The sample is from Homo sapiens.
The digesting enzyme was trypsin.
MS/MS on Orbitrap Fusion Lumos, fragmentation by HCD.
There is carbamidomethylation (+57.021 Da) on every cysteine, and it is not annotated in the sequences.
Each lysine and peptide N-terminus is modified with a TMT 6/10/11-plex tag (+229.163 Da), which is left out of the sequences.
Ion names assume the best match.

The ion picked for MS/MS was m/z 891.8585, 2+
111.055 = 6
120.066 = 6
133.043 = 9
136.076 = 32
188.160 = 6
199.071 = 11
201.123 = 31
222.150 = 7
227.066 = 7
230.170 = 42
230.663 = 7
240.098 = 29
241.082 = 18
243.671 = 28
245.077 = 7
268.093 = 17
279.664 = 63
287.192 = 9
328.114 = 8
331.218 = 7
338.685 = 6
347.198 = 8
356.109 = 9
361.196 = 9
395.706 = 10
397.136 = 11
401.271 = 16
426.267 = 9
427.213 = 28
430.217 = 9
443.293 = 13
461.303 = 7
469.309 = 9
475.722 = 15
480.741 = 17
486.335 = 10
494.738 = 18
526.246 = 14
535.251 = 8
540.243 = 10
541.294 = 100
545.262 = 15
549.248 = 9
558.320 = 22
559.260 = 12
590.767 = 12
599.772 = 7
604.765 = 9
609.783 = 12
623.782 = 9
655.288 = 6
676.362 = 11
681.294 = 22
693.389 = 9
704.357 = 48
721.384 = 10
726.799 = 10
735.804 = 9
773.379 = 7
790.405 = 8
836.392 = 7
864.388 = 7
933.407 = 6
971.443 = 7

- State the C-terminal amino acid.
  T = threonine.

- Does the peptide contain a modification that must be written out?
  Yes, this peptide has phosphorylation on S6.

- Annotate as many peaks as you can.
  120.066 → y1
133.043 → Imm-C(cam)
136.076 → Imm-Y
230.170 → whole tag
287.192 → b1
426.267 → b2-NH3
443.293 → b2
475.722 → b6-H3PO4++
540.243 → b7-H3PO4++
541.294 → b3-NH3
558.320 → b3
604.765 → b8-H3PO4++
693.389 → a4
704.357 → b4-NH3
721.384 → b4
726.799 → b10-H3PO4++
864.388 → b5-NH3

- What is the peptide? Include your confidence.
  GRDYCS(ph)EEEDIT (prob. 0.99)

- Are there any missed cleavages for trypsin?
  Yes: after R2 (1 in all).